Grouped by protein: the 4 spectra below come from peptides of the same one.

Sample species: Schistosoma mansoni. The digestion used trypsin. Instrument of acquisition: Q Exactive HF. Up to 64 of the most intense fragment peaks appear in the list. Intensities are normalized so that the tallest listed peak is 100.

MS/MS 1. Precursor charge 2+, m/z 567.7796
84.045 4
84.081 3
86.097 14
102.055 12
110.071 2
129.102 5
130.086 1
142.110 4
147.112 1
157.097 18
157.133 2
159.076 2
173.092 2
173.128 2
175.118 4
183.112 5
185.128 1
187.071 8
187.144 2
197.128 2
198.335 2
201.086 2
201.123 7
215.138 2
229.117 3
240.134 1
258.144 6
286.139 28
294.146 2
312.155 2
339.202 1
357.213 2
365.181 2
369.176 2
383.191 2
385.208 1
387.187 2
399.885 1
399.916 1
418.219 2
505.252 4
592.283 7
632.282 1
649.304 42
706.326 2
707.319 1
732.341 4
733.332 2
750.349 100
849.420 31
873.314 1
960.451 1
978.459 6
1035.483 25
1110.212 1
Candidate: VGEVTGSSGWR [99%]
Annotation: 84.045 immonium E-18; 102.055 immonium E; 129.102 a2; 157.097 b2; 159.076 int TG; 173.128 int VT-28; 175.118 y1; 183.112 int VT-18; 187.071 int GE; 201.123 int VT; 229.117 int EV; 258.144 a3; 286.139 b3; 357.213 a4; 385.208 b4; 387.187 int GEVT; 418.219 y3; 505.252 y4; 592.283 y5; 632.282 y6-17; 649.304 y6; 732.341 y7-18; 733.332 y7-17; 750.349 y7; 849.420 y8; 978.459 y9; 1035.483 y10

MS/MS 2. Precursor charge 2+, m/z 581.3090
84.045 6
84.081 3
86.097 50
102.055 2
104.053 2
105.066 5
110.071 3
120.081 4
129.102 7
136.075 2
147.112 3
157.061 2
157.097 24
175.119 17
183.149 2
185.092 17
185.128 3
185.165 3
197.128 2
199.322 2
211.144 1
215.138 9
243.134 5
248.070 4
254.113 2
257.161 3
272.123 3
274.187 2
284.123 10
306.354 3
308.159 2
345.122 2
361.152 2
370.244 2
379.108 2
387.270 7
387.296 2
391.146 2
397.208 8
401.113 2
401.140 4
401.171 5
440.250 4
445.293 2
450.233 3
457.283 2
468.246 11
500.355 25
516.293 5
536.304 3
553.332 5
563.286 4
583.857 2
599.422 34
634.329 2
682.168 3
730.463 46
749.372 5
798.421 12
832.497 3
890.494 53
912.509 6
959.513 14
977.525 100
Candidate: SPSC(+57.02)MVLLVR [99%]
Annotation: 86.097 immonium L/I; 104.053 immonium M; 157.097 a2; 175.119 y1; 185.092 b2; 248.070 int SC(+57.02); 254.113 b3-18; 257.161 y2-17; 272.123 b3; 274.187 y2; 345.122 int PSC(+57.02); 370.244 y3-17; 379.108 int SC(+57.02)M; 387.270 y3; 391.146 int C(+57.02)MV; 457.283 int MVLL; 500.355 y4; 599.422 y5; 730.463 y6; 890.494 y7; 959.513 y8-18; 977.525 y8

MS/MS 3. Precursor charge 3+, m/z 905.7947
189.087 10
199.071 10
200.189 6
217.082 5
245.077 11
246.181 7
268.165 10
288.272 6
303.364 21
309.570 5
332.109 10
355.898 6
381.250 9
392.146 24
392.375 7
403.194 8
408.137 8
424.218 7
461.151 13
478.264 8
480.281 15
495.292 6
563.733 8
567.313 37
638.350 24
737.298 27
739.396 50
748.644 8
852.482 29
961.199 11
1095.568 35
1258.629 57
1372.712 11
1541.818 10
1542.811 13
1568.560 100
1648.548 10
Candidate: DTDEYLINPIGLLYNELTASSFVK [99%]
Annotation: 189.087 a2; 199.071 b2-18; 217.082 b2; 245.077 int DE; 246.181 y2; 268.165 int PIG; 332.109 b3; 381.250 int PIGL; 408.137 int DEY; 461.151 b4; 480.281 y4; 567.313 y5; 638.350 y6; 737.298 b6; 739.396 y7; 852.482 y8; 1095.568 y10; 1258.629 y11; 1541.818 y14; 1542.811 y14 isotope

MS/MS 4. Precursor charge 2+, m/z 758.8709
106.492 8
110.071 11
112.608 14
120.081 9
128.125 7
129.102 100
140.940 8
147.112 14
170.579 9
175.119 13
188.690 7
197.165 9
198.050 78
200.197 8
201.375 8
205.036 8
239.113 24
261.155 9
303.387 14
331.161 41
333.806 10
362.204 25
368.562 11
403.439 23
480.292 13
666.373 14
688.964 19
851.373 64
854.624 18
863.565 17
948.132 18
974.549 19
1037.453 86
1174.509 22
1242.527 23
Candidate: KITHWTEGSDTNK [99%]
Annotation: 110.071 immonium H; 129.102 y1-18; 147.112 y1; 261.155 y2; 362.204 y3; 480.292 b4; 666.373 b5; 851.373 y8; 1037.453 y9; 1174.509 y10

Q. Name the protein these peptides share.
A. Adducin related protein (G4V7X9).

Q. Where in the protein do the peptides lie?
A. DTDEYLINPIGLLYNELTASSFVK (159-182), SPSCMVLLVR (294-303), VGEVTGSSGWR (367-377), KITHWTEGSDTNK (516-528).

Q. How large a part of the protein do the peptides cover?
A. The peptides cover 58 of the 779 residues, i.e. 7%.